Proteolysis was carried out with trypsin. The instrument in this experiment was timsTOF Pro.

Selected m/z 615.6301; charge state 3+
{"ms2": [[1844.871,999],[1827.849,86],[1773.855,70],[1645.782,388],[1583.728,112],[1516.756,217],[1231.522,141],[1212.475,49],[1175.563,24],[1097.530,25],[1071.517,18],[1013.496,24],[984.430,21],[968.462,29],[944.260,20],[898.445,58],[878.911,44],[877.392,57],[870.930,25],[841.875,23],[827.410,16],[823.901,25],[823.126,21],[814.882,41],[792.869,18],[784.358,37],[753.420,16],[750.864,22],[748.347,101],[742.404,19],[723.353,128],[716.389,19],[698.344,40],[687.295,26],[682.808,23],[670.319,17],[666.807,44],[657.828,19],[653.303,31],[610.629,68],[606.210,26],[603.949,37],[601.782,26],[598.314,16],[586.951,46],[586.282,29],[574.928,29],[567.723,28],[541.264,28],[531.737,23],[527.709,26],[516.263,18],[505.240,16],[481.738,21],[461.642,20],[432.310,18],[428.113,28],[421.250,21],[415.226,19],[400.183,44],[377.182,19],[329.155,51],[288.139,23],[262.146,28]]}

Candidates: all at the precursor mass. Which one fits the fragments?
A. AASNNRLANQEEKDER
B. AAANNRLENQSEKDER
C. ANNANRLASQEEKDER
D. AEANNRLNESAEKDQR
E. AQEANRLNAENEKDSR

Candidate E.

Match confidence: very strong
Assigned peaks:
1844.871  parent+
1645.782  y(14)+
1516.756  y(13)+
723.353  y(12)++
1583.728  b(14)+
748.347  y(6)+
1773.855  y(15)+
877.392  y(7)+
878.911  y(15)-NH3++
400.183  b(4)+
814.882  y(14)-NH3++
653.303  b(6)-NH3+
262.146  y(2)+
1097.530  b(10)+
1175.563  y(10)+
531.737  y(9)++
377.182  y(3)+
657.828  y(11)-NH3++
670.319  b(6)+